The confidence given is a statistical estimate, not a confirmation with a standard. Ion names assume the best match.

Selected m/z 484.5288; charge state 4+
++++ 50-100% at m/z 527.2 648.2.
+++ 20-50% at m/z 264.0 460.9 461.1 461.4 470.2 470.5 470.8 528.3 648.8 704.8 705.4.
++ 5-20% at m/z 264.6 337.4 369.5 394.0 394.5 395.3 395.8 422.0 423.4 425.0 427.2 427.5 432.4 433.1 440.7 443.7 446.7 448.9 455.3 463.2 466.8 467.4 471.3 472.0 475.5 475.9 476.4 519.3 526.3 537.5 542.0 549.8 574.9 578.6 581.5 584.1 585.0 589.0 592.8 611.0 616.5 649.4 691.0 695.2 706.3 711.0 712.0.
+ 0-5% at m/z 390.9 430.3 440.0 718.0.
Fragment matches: y4 at 430.3, y5 at 527.2, y8++ at 448.9, y12++ at 691.0, b7++ at 395.3, b11++ at 648.2, b12++ at 705.4, b12+++ at 470.5, y5 iso1 at 528.3
Candidate peptides:
- IRTPSYAHLQQIPAAIR, 99%
Elemental formula: C87H143N27O23 | Mass error: +0.6 ppm | Matched intensity: 33% | Cleavages seen: 6 of 16 | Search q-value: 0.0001 | Protein match: NADH-quinone oxidoreductase subunit C/D (nuoC, Q8XCW9) | Taxon: Escherichia coli

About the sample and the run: Source species: Escherichia coli. Sample conditions: material: cells. The peptides result from digestion with trypsin. The measurements were made on LTQ Orbitrap Elite. MS2 resolution: low (0.5 m/z tolerance).